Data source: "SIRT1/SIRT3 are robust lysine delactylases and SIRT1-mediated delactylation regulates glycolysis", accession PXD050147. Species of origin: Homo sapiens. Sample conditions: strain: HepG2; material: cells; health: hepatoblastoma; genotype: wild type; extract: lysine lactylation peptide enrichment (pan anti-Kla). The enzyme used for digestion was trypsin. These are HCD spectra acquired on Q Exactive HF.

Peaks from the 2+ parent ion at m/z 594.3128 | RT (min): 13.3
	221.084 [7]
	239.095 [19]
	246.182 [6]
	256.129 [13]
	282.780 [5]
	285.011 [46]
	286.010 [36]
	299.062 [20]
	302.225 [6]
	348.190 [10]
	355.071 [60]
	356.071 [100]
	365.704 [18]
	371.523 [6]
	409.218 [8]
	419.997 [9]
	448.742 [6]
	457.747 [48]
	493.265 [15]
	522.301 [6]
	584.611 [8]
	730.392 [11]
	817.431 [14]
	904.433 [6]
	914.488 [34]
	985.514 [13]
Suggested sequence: TTAPSHAK(lac)FR [likely]
Observed mass: 1186.611 Da
Peak labels:
256.129,b3-H2O
365.704,y5++
409.218,y6++
448.742,y7-H2O++
457.747,y7++
493.265,y8++
522.301,y3
730.392,y5
817.431,y6
914.488,y7
985.514,y8